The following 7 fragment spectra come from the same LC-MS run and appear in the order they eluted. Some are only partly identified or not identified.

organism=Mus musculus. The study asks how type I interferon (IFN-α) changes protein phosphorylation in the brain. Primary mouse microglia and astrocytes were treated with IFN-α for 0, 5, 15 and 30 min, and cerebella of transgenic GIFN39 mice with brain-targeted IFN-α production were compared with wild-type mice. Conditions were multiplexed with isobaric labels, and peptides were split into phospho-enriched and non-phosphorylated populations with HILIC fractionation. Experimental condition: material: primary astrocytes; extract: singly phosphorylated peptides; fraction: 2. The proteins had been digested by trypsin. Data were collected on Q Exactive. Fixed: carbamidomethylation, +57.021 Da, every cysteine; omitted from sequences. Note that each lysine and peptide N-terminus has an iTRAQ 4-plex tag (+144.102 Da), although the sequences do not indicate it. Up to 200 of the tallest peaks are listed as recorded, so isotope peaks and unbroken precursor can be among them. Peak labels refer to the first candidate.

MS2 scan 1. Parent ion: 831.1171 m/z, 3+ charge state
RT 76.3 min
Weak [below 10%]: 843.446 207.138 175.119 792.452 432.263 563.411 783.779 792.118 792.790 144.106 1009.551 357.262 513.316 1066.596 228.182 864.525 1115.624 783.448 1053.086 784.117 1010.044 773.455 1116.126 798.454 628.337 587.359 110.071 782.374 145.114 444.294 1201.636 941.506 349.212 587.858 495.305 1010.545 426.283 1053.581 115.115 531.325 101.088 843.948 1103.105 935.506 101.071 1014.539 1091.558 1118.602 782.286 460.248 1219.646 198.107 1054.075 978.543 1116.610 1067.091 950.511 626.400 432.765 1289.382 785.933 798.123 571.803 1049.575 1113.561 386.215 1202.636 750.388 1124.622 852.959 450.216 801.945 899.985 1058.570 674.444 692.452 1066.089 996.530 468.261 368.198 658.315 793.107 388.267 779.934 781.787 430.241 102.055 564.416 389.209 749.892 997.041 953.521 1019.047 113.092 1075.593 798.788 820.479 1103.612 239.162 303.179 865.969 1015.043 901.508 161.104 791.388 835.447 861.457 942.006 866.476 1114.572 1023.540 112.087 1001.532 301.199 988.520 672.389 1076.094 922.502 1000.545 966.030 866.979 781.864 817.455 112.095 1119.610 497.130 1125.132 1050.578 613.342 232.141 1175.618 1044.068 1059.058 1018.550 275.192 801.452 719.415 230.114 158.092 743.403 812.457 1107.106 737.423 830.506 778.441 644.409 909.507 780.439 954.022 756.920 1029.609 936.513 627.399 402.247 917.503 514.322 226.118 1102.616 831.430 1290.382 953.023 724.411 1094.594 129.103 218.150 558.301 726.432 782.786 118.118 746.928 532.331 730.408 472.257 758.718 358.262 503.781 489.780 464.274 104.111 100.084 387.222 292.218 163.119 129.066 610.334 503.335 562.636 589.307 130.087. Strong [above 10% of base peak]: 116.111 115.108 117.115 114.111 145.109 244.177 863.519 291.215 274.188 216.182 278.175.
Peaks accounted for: 101.071 (Q immonium); 102.055 (E immonium); 114.111 (reporter); 115.108 (reporter); 115.115 (reporter); 116.111 (reporter); 117.115 (reporter); 118.118 (reporter 13C); 145.109 (cleaved tag); 216.182 (a1); 244.177 (b1); 274.188 (y1-NH3); 275.192 (y1-NH3 13C); 291.215 (y1); 292.218 (y1 13C); 357.262 (b2); 358.262 (b2 13C); 426.283 (b3-H2O); 432.263 (y5(2+)); 432.765 (y5(2+) 13C); 444.294 (b3); 489.780 (y6(2+)); 513.316 (b4-H2O); 514.322 (b4-H2O 13C); 531.325 (b4); 532.331 (b4 13C); 563.411 (y2); 564.416 (y2 13C); 587.359 (b8(2+)); 587.858 (b8(2+) 13C); 610.334 (y9-H3PO4(2+)); 626.400 (b5-H2O); 627.399 (b5-H2O 13C); 644.409 (b5); 672.389 (b10-H3PO4(2+)); 674.444 (y3-H2O); 692.452 (y3); 773.455 (b6); 798.123 (parent-H3PO4(3+)); 798.454 (parent-H3PO4(3+) 13C); 798.788 (parent-H3PO4(3+) 13C2); 863.519 (y5); 864.525 (y5 13C); 901.508 (b7); 978.543 (y6); 1018.550 (y15-H3PO4(2+)); 1019.047 (y15-H3PO4(2+) 13C); 1049.575 (y7); 1050.578 (y7 13C); 1091.558 (b16-H2O(2+)); 1118.602 (y8-H3PO4); 1119.610 (y8-H3PO4 13C); 1219.646 (y9-H3PO4)
What it could be:
* VISSIEQKTS[+79.9663]ADGNEKK selected as M+1 (prob. 90%)
* VISSIEQKT[+79.9663]SADGNEKK selected as M+1 (prob. 5%)
Localization is not certain.

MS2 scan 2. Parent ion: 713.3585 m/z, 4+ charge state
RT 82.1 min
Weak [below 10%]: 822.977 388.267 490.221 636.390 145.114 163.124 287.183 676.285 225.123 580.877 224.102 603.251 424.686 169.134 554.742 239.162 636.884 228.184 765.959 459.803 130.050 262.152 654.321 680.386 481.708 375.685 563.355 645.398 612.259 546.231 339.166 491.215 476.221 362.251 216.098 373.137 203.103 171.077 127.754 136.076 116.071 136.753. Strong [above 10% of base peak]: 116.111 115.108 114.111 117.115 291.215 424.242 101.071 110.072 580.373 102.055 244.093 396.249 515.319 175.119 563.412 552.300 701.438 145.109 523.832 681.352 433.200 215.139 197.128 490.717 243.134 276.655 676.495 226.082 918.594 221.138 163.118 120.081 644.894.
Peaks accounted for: 101.071 (Q immonium); 102.055 (E immonium); 110.072 (H immonium); 114.111 (reporter); 115.108 (reporter); 116.111 (reporter); 117.115 (reporter); 145.109 (cleaved tag); 215.139 (int(EI-CO)); 216.098 (int(NE-CO)); 225.123 (int(EI-H2O)); 226.082 (int(NE-H2O)); 243.134 (int(EI)); 244.093 (int(NE)); 276.655 (b4(2+)); 287.183 (b2); 291.215 (y1); 373.137 (int(ENE)); 375.685 (b6-H3PO4(2+)); 396.249 (a3); 424.242 (b3); 433.200 (b7-H3PO4(2+)); 459.803 (y5(2+)); 490.221 (b8-H3PO4(2+)); 515.319 (y6-NH3(2+)); 523.832 (y6(2+)); 552.300 (b4); 554.742 (b9-H3PO4(2+)); 563.412 (y2); 580.373 (y7(2+)); 580.877 (y7(2+) 13C); 644.894 (y8(2+)); 645.398 (y8(2+) 13C); 676.285 (b11-H3PO4(2+)); 676.495 (y3); 701.438 (y9(2+)); 765.959 (y10(2+)); 822.977 (y11(2+)); 918.594 (y5)
What it could be:
* AAHQES[+79.9663]DNENEIQ[+0.9840]IQNQLKK (prob. 85%)
* anything else (prob. 15%)

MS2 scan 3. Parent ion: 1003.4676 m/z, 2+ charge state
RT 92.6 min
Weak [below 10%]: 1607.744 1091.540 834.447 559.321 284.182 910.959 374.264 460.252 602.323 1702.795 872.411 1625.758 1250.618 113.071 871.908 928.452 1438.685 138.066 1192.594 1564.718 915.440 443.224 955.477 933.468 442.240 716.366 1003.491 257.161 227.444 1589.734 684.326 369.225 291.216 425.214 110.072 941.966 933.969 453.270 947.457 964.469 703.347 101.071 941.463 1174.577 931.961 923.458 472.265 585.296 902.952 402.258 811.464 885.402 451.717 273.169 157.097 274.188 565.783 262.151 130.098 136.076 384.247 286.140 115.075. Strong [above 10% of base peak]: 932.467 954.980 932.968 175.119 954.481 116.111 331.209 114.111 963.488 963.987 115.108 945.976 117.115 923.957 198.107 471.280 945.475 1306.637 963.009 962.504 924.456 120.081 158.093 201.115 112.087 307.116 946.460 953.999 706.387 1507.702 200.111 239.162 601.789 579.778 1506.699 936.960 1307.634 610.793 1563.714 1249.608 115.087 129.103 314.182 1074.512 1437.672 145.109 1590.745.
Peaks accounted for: 101.071 (Q immonium); 112.087 (R-NH3 immonium); 114.111 (reporter); 115.108 (reporter); 116.111 (reporter); 117.115 (reporter); 120.081 (F immonium); 129.103 (int(GV-CO)); 145.109 (cleaved tag); 157.097 (int(GV)); 158.093 (y1-NH3); 175.119 (y1); 257.161 (y2-NH3); 274.188 (y2); 286.140 (int(VEG)); 314.182 (y3-NH3); 331.209 (y3); 374.264 (a2); 384.247 (b2-H2O); 402.258 (b2); 442.240 (y4-H2O); 443.224 (y4-NH3); 460.252 (y4); 471.280 (b3-H3PO4); 559.321 (y5); 601.789 (b10-H3PO4(2+)); 602.323 (b4-H3PO4); 706.387 (y6); 716.366 (b6-H3PO4); 834.447 (y7); 945.475 (y8-NH3); 946.460 (b8-H3PO4); 947.457 (b8-H3PO4 13C); 954.481 (parent-H3PO4(2+)); 954.980 (parent-H3PO4(2+) 13C); 955.477 (parent-H3PO4(2+) 13C2); 962.504 (y8); 1074.512 (b9-H3PO4); 1091.540 (y9); 1174.577 (y10-H2O); 1192.594 (y10); 1249.608 (y11); 1250.618 (y11 13C); 1306.637 (y12); 1307.634 (y12 13C); 1437.672 (y13); 1438.685 (y13 13C); 1506.699 (y14-H3PO4); 1507.702 (y14-H3PO4 13C); 1607.744 (y15-H3PO4)
What it could be:
* RTS[+79.9663]MGGTQ[+0.9840]QQFVEGVR (prob. 85%)
* anything else (prob. 15%)

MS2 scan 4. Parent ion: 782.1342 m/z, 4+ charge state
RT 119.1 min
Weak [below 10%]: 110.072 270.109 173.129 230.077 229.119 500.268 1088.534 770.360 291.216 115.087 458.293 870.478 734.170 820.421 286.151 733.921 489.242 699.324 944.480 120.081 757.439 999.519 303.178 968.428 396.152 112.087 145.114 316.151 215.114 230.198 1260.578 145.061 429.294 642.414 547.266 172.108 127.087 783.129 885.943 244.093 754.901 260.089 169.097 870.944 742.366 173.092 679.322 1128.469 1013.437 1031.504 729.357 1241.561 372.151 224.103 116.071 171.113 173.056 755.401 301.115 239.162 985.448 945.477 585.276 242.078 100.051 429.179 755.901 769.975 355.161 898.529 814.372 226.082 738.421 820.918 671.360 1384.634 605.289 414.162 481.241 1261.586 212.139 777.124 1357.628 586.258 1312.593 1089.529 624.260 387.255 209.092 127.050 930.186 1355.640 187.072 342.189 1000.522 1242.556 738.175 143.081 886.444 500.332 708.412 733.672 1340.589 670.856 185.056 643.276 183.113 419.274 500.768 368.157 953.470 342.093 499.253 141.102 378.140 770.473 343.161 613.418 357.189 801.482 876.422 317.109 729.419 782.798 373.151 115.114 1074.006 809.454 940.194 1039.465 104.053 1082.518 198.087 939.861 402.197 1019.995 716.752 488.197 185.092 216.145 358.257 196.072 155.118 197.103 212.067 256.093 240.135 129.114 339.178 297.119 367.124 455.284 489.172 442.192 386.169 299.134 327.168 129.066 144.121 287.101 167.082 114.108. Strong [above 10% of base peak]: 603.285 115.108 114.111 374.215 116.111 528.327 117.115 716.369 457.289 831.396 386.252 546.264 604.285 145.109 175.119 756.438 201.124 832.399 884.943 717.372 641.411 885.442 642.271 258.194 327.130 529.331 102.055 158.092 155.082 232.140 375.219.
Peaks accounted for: 102.055 (E immonium); 104.053 (M immonium); 112.087 (R-NH3 immonium); 114.108 (reporter); 114.111 (reporter); 115.087 (int(AA-CO)); 115.108 (reporter); 115.114 (reporter); 116.111 (reporter); 117.115 (reporter); 127.050 (int(GS-H2O)); 127.087 (int(PG-CO)); 129.066 (int(AG)); 129.114 (R immonium); 141.102 (int(PA-CO)); 143.081 (int(AA)); 145.061 (int(GS)); 145.109 (cleaved tag); 155.082 (int(PG)); 158.092 (y1-NH3); 169.097 (int(PA)); 171.113 (int(LG)); 173.056 (int(GN[+0.9840])); 173.129 (int(SL-CO)); 175.119 (y1); 183.113 (int(SL-H2O)); 187.072 (int(DA)); 201.124 (int(SL)); 215.114 (y2-NH3); 226.082 (int(NE-H2O)); 229.119 (int(LD)); 230.077 (int(DN)); 230.198 (a1); 232.140 (y2); 242.078 (int(N[+0.9840]GS-H2O)); 244.093 (int(NE)); 258.194 (b1); 260.089 (int(N[+0.9840]GS)); 270.109 (int(PGN[+0.9840])); 286.151 (y3-NH3); 301.115 (int(GGDA)); 303.178 (y3); 316.151 (int(SLD)); 317.109 (int(GN[+0.9840]GS)); 327.130 (int(PGN[+0.9840]G)); 342.189 (int(AGGR)); 343.161 (int(LDN)); 357.189 (y4-NH3); 358.257 (a2); 372.151 (int(NEAG)); 373.151 (int(NEAG) 13C); 374.215 (y4); 375.219 (y4 13C); 386.252 (b2); 387.255 (b2 13C); 414.162 (int(PGN[+0.9840]GS)); 429.179 (int(PAME)); 429.294 (a3); 457.289 (b3); 458.293 (b3 13C); 489.242 (y5); 500.332 (a4); 528.327 (b4); 529.331 (b4 13C); 546.264 (y6); 547.266 (y6 13C); 585.276 (y7-H2O); 586.258 (y7-NH3); 603.285 (y7); 604.285 (y7 13C); 605.289 (y7 13C2); 613.418 (a5); 641.411 (b5); 642.414 (b5 13C); 670.856 (b12(2+)); 671.360 (b12(2+) 13C); 679.322 (y15(2+)); 716.369 (y8); 717.372 (y8 13C); 738.421 (b6-H2O); 754.901 (b14(2+)); 755.401 (b14(2+) 13C); 755.901 (b14(2+) 13C2); 756.438 (b6); 757.439 (b6 13C); 814.372 (y9-NH3); 820.421 (b15(2+)); 820.918 (b15(2+) 13C); 831.396 (y9); 832.399 (y9 13C); 870.478 (b7); 876.422 (b16-NH3(2+)); 884.943 (b16(2+)); 885.442 (b16(2+) 13C); 885.943 (b16(2+) 13C2); 886.444 (b16(2+) 13C3); 944.480 (y10); 945.477 (y10 13C); 953.470 (b18-NH3(2+)); 999.519 (b8); 1000.522 (b8 13C); 1031.504 (y11); 1082.518 (b21-H2O(2+)); 1088.534 (y12); 1089.529 (y12 13C); 1260.578 (y14); 1261.586 (y14 13C); 1357.628 (y15)
What it could be:
* LQAALDNEAGGRPAMEPGN[+0.9840]GSLDLGGDAAGR (prob. 90%)

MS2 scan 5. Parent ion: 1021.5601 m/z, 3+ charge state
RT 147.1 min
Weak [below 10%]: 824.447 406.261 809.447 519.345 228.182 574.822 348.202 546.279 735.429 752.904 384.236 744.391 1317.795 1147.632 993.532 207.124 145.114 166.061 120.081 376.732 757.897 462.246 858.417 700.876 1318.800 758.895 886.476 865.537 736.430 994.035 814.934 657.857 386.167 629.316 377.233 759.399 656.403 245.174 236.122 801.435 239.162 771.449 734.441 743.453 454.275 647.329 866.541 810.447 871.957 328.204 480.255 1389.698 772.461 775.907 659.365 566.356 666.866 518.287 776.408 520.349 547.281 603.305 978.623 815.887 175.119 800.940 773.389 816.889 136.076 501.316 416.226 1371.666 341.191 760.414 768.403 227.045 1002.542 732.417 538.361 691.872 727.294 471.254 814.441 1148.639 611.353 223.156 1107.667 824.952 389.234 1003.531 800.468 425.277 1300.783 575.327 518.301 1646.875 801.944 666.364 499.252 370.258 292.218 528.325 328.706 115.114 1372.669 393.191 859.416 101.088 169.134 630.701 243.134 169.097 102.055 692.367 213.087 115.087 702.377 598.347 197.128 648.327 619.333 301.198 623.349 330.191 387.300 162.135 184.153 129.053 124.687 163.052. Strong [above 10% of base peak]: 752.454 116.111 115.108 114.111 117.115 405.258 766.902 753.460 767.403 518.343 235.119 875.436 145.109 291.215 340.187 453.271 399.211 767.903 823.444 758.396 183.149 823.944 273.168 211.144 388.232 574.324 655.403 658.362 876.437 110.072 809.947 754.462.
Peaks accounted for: 102.055 (E immonium); 110.072 (H immonium); 114.111 (reporter); 115.108 (reporter); 115.114 (reporter); 116.111 (reporter); 117.115 (reporter); 120.081 (F immonium); 145.109 (cleaved tag); 183.149 (int(IP-CO)); 184.153 (int(IP-CO) 13C); 207.124 (int(PH-CO)); 211.144 (int(IP)); 235.119 (int(PH)); 236.122 (int(PH) 13C); 243.134 (int(IE)); 245.174 (a1); 273.168 (b1); 291.215 (y1); 292.218 (y1 13C); 328.204 (y4(2+)); 328.706 (y4(2+) 13C); 330.191 (b2); 340.187 (int(PIE)); 341.191 (int(PIE) 13C); 348.202 (int(IPH)); 370.258 (int(KP)); 376.732 (y5(2+)); 377.233 (y5(2+) 13C); 386.167 (int(PSSN)); 388.232 (y2-NH3); 389.234 (y2-NH3 13C); 399.211 (b3-H3PO4); 405.258 (y2); 406.261 (y2 13C); 453.271 (int(IPIE)); 454.275 (int(IPIE) 13C); 462.246 (int(PHIN)); 499.252 (int(PSSNI)); 501.316 (y3-NH3); 518.343 (y3); 519.345 (y3 13C); 520.349 (y3 13C2); 546.279 (b4-H3PO4); 547.281 (b4-H3PO4 13C); 566.356 (int(PIELI)); 574.324 (b8-H3PO4(2+)); 574.822 (b8-H3PO4(2+) 13C); 575.327 (b8-H3PO4(2+) 13C2); 647.329 (b5-H3PO4); 648.327 (b5-H3PO4 13C); 655.403 (y4); 656.403 (y4 13C); 666.364 (b10-H3PO4(2+)); 666.866 (b10-H3PO4(2+) 13C); 727.294 (b5-H2O); 735.429 (y5-NH3); 736.430 (y5-NH3 13C); 752.454 (y5); 753.460 (y5 13C); 754.462 (y5 13C2); 760.414 (b6-H3PO4); 766.902 (b12-H3PO4(2+)); 767.403 (b12-H3PO4(2+) 13C); 767.903 (b12-H3PO4(2+) 13C2); 768.403 (b12-H3PO4(2+) 13C3); 815.887 (b12(2+)); 823.444 (b13-H3PO4(2+)); 823.944 (b13-H3PO4(2+) 13C); 824.447 (b13-H3PO4(2+) 13C2); 824.952 (b13-H3PO4(2+) 13C3); 865.537 (y6); 866.541 (y6 13C); 875.436 (b7-H3PO4); 876.437 (b7-H3PO4 13C); 978.623 (y7); 1107.667 (y8); 1147.632 (b8-H3PO4); 1148.639 (b8-H3PO4 13C); 1300.783 (y10-NH3); 1317.795 (y10); 1318.800 (y10 13C)
What it could be:
* QGS[+79.9663]FTIDKPSSNIPIELIPHINK selected as M+2 (prob. 98%)

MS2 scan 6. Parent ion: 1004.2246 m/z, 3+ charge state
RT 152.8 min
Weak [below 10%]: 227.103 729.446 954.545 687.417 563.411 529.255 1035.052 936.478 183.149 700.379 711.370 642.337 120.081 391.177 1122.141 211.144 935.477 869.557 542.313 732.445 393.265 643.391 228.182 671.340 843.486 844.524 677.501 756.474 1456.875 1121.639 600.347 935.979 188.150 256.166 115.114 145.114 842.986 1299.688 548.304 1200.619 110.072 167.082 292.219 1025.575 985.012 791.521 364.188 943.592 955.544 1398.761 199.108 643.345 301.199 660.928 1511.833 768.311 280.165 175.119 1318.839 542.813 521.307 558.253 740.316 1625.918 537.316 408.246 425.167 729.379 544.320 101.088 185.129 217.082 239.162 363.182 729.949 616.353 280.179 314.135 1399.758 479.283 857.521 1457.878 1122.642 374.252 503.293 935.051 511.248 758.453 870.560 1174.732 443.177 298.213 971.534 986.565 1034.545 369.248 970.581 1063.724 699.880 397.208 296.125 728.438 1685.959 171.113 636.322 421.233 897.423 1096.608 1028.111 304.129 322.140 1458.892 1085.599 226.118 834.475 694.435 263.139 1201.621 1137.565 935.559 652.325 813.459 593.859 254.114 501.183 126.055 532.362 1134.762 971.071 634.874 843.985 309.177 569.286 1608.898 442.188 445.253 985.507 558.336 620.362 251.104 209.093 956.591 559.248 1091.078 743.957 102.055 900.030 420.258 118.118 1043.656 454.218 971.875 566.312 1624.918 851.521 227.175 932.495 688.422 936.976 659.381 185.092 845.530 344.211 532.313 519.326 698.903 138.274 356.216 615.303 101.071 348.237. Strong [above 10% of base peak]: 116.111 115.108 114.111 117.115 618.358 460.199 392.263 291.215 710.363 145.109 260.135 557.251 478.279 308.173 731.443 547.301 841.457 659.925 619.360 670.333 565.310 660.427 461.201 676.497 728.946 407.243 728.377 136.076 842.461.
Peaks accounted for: 114.111 (reporter); 115.108 (reporter); 115.114 (reporter); 116.111 (reporter); 117.115 (reporter); 118.118 (reporter 13C); 136.076 (Y immonium); 145.109 (cleaved tag); 256.166 (int(LAA)); 280.179 (a1); 291.215 (y1); 292.219 (y1 13C); 298.213 (int(LLA)); 304.129 (int(ASY-H2O)); 308.173 (b1); 309.177 (b1 13C); 322.140 (int(ASY)); 364.188 (int(SYL)); 369.248 (int(LLAA)); 407.243 (b2); 408.246 (b2 13C); 478.279 (b3); 479.283 (b3 13C); 532.362 (y5(2+)); 537.316 (a4); 547.301 (b4-H2O); 548.304 (b4-H2O 13C); 563.411 (y2); 565.310 (b4); 566.312 (b4 13C); 659.925 (y8(2+)); 660.427 (y8(2+) 13C); 660.928 (y8(2+) 13C2); 676.497 (y3); 677.501 (y3 13C); 694.435 (y9-H3PO4(2+)); 700.379 (a5); 710.363 (b5-H2O); 711.370 (b5-H2O 13C); 728.377 (b5); 729.379 (b5 13C); 791.521 (y4); 813.459 (a6); 841.457 (b6); 842.461 (b6 13C); 954.545 (b7); 955.544 (b7 13C); 1025.575 (b8); 1063.724 (y5); 1096.608 (b9); 1134.762 (y6); 1318.839 (y8)
What it could be:
* YVASYLLAALGGNSS[+79.9663]PSAKDIKK selected as M+1 (prob. 75%)
* YVASYLLAALGGNS[+79.9663]SPSAKDIKK selected as M+1 (prob. 20%)
Localization is not certain.

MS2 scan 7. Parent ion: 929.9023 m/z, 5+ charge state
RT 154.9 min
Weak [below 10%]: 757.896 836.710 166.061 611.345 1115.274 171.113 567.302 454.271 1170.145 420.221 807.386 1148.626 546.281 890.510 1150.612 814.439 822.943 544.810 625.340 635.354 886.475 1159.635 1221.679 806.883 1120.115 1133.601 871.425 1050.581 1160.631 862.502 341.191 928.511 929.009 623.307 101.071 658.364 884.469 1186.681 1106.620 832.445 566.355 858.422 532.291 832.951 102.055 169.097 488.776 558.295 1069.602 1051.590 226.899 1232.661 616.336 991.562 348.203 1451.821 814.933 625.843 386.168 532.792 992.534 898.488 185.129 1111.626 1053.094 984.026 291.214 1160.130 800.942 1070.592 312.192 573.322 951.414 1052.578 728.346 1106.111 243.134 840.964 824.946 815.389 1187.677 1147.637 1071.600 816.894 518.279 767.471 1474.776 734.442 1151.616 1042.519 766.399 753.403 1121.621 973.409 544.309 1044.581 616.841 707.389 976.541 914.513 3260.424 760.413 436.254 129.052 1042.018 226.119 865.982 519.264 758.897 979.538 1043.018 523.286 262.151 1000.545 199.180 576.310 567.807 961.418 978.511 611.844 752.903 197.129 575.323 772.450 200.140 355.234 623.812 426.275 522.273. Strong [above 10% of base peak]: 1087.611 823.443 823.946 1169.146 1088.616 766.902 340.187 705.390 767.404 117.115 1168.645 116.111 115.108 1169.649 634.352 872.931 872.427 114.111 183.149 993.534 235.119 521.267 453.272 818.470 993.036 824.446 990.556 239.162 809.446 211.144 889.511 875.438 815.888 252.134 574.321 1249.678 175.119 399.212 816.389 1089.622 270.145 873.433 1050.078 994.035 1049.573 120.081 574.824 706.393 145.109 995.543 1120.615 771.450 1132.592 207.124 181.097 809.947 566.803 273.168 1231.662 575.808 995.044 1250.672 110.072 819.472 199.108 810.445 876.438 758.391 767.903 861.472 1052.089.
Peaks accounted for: 101.071 (Q immonium); 102.055 (E immonium); 110.072 (H immonium); 114.111 (reporter); 115.108 (reporter); 116.111 (reporter); 117.115 (reporter); 120.081 (F immonium); 145.109 (cleaved tag); 171.113 (int(PT-CO)); 175.119 (y1); 181.097 (int(PT-H2O)); 183.149 (int(IP-CO)); 185.129 (int(AL)); 197.129 (int(VP)); 199.108 (int(PT)); 207.124 (int(PH-CO)); 211.144 (int(IP)); 235.119 (int(PH)); 243.134 (int(IE)); 252.134 (y5-H2O(2+)); 262.151 (y2); 270.145 (int(PTA)); 273.168 (b1); 340.187 (int(PIE)); 341.191 (int(PIE) 13C); 348.203 (int(IPH)); 386.168 (int(PSSN)); 399.212 (b3-H3PO4); 420.221 (y4); 436.254 (y9-H2O(2+)); 453.272 (int(IPIE)); 454.271 (int(IPIE) 13C); 521.267 (y5); 522.273 (y5 13C); 544.309 (y11(2+)); 544.810 (y11(2+) 13C); 546.281 (b4-H3PO4); 566.355 (int(PIELI)); 574.321 (b8-H3PO4(2+)); 574.824 (b8-H3PO4(2+) 13C); 575.323 (b8-H3PO4(2+) 13C2); 616.336 (y6-H2O); 623.307 (b8(2+)); 623.812 (b8(2+) 13C); 634.352 (y6); 635.354 (y6 13C); 705.390 (y7); 706.393 (y7 13C); 734.442 (int(PHINK)); 760.413 (b6-H3PO4); 766.902 (b12-H3PO4(2+)); 767.404 (b12-H3PO4(2+) 13C); 767.903 (b12-H3PO4(2+) 13C2); 806.883 (b12-H2O(2+)); 807.386 (b12-H2O(2+) 13C); 815.888 (b12(2+)); 816.389 (b12(2+) 13C); 816.894 (b12(2+) 13C2); 818.470 (y8); 819.472 (y8 13C); 823.443 (b13-H3PO4(2+)); 823.946 (b13-H3PO4(2+) 13C); 824.446 (b13-H3PO4(2+) 13C2); 824.946 (b13-H3PO4(2+) 13C3); 862.502 (int(PHINKQ)); 872.427 (b13(2+)); 872.931 (b13(2+) 13C); 873.433 (b13(2+) 13C2); 875.438 (b7-H3PO4); 876.438 (b7-H3PO4 13C); 889.511 (y9); 890.510 (y9 13C); 973.409 (b7); 990.556 (y10); 991.562 (y10 13C); 993.036 (b16-H3PO4(2+)); 993.534 (b16-H3PO4(2+) 13C); 994.035 (b16-H3PO4(2+) 13C2); 1042.018 (b16(2+)); 1042.519 (b16(2+) 13C); 1043.018 (b16(2+) 13C2); 1049.573 (b17-H3PO4(2+)); 1050.078 (b17-H3PO4(2+) 13C); 1050.581 (b17-H3PO4(2+) 13C2); 1069.602 (y11-H2O); 1070.592 (y11-NH3); 1071.600 (y11-NH3 13C); 1087.611 (y11); 1088.616 (y11 13C); 1089.622 (y11 13C2); 1106.111 (b18-H3PO4(2+)); 1106.620 (b18-H3PO4(2+) 13C); 1120.115 (y20(2+)); 1120.615 (y20(2+) 13C); 1147.637 (b8-H3PO4); 1159.635 (y21-H2O(2+)); 1160.130 (y21-H2O(2+) 13C); 1160.631 (y21-H2O(2+) 13C2); 1168.645 (y21(2+)); 1169.146 (y21(2+) 13C); 1169.649 (y21(2+) 13C2); 1170.145 (y21(2+) 13C3); 1186.681 (y12); 1187.677 (y12 13C); 1474.776 (y15)
What it could be:
* QGS[+79.9663]FTIDKPSSNIPIELIPHINKQNSSVPTALALTSASR selected as M+1 (prob. 85%)
* QGSFT[+79.9663]IDKPSSNIPIELIPHINKQNSSVPTALALTSASR selected as M+1 (prob. 10%)
Localization is not certain.